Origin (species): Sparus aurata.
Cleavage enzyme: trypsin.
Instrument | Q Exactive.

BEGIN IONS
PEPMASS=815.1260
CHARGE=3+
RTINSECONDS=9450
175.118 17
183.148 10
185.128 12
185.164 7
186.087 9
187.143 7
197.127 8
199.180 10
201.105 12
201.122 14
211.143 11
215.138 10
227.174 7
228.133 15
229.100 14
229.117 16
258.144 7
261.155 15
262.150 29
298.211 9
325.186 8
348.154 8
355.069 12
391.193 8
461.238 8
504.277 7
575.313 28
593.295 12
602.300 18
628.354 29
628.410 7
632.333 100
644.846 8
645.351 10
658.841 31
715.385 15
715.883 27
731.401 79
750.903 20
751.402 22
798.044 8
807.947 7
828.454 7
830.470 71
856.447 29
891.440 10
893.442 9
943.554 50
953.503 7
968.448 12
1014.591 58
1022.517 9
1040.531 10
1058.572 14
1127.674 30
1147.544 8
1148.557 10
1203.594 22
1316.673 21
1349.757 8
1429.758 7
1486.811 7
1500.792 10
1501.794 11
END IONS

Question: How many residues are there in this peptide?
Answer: Length: 22 residues.

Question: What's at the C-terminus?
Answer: It is arginine (R).

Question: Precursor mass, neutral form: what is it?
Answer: M = (m/z − 1.00728) × 3 = 2442.356 Da.

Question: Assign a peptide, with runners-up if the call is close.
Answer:
1. FRQPVPMPSYLIAIVVGALESR | 99%

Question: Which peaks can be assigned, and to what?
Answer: 175.118 = y(1)+, 185.128 = IA internal, 197.127 = PV internal, 199.180 = LI-CO internal, 201.105 = PM-CO internal, 227.174 = LI internal, 228.133 = VGA internal, 229.100 = PM internal, 262.150 = y(2)+, 298.211 = LIA internal, 325.186 = QPV internal, 348.154 = PSY internal, 391.193 = y(3)+, 461.238 = PSYL internal, 504.277 = y(4)+, 575.313 = y(5)+, 593.295 = b(10)-H2O++, 602.300 = b(10)++, 628.354 = b(5)+, 632.333 = y(6)+, 658.841 = b(11)++, 715.385 = b(12)++, 715.883 = b(12)++ isotope, 731.401 = y(7)+, 750.903 = b(13)++, 751.402 = b(13)++ isotope, 828.454 = a(7)+, 830.470 = y(8)+, 856.447 = b(7)+, 943.554 = y(9)+, 953.503 = b(8)+, 1014.591 = y(10)+, 1022.517 = b(9)-H2O+, 1040.531 = b(9)+, 1127.674 = y(11)+, 1203.594 = b(10)+, 1316.673 = b(11)+, 1429.758 = b(12)+, 1500.792 = b(13)+, 1501.794 = b(13)+ isotope